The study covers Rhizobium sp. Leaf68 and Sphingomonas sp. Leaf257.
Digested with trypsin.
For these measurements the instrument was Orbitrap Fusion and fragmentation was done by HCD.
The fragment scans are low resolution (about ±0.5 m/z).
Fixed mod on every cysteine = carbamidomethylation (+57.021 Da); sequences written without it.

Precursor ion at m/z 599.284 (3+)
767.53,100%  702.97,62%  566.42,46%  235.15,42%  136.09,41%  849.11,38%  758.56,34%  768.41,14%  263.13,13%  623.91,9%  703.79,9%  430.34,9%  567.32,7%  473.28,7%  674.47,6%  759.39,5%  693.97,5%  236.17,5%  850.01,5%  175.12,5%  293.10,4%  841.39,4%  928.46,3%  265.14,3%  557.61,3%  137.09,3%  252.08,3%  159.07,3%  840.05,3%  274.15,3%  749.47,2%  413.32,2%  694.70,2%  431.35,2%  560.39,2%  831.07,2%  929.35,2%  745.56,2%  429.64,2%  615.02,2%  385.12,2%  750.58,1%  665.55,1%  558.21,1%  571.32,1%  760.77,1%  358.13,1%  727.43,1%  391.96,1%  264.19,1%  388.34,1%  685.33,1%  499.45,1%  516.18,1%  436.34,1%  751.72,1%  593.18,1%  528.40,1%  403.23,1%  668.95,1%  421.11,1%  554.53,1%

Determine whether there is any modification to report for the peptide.
No.

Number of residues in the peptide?
15 residues long.

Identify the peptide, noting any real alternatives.
VYEGTDWSNQADRVR
Confidence: 99%

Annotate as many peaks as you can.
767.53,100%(y13 2+)  702.97,62%(y12 2+)  566.42,46%(y9 2+ or y14 3+)  235.15,42%(a2)  136.09,41%(imm. Y)  849.11,38%(y14 2+)  758.56,34%(y13-H2O 2+)  768.41,14%(?)  263.13,13%(b2)  623.91,9%(y10 2+)  703.79,9%(?)  430.34,9%(y3)  567.32,7%(?)  473.28,7%(y8 2+)  674.47,6%(y11 2+)  759.39,5%(?)  693.97,5%(y12-H2O 2+)  236.17,5%(?)  850.01,5%(?)  175.12,5%(y1)  293.10,4%(?)  841.39,4%(y7-NH3)  928.46,3%(y8-NH3)  265.14,3%(?)  557.61,3%(?)  137.09,3%(?)  252.08,3%(?)  159.07,3%(imm. W)  840.05,3%(y14-H2O 2+)  274.15,3%(y2)  749.47,2%(?)  413.32,2%(y3-NH3)  694.70,2%(?)  431.35,2%(y3 13C)  560.39,2%(?)  831.07,2%(?)  929.35,2%(y8-NH3 13C)  745.56,2%(?)  429.64,2%(?)  615.02,2%(?)  385.12,2%(?)  750.58,1%(?)  665.55,1%(?)  558.21,1%(?)  571.32,1%(?)  760.77,1%(?)  358.13,1%(?)  727.43,1%(?)  391.96,1%(?)  264.19,1%(?)  388.34,1%(?)  685.33,1%(?)  499.45,1%(?)  516.18,1%(?)  436.34,1%(?)  751.72,1%(?)  593.18,1%(?)  528.40,1%(?)  403.23,1%(?)  668.95,1%(?)  421.11,1%(?)  554.53,1%(?)

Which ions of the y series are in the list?
y1, y2, y3, y8, y10, y11, y12, y13 and y14.